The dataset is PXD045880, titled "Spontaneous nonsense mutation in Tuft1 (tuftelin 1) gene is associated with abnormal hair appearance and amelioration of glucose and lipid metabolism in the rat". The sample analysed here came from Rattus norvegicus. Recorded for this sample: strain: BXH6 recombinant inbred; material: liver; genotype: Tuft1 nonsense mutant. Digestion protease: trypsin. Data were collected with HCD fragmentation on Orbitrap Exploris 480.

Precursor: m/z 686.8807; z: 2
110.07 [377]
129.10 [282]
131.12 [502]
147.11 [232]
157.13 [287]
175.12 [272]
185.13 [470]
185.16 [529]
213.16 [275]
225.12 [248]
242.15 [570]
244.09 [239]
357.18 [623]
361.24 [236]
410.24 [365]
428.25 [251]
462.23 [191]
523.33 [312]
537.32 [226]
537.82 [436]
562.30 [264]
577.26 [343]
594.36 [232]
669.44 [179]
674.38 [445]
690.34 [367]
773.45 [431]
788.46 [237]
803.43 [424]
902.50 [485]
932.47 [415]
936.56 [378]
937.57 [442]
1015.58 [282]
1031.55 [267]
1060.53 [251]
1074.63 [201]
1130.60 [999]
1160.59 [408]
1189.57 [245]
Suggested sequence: VIENELIQASTR (0.90)
Mods: none
Molecular formula: C58H101N17O21
Calculated monoisotopic mass: 1371.7358 Da
Backbone bonds with an ion: 5 of 11
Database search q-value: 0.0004
Observed mass: 1371.747 Da
Ion assignments:
y1	175.12
a2	185.16
b2	213.16
y5	562.30
y7	788.46
y9	1031.55
y10	1160.59
Likely co-fragmented peptide: LQDLEVANQTLK, charge 2, m/z 686.38; its peaks: y1 147.11, b2 242.15, b3 357.18, y3 361.24, y6 674.38, y7 773.45, y8 902.50, y9 1015.58, y10 1130.60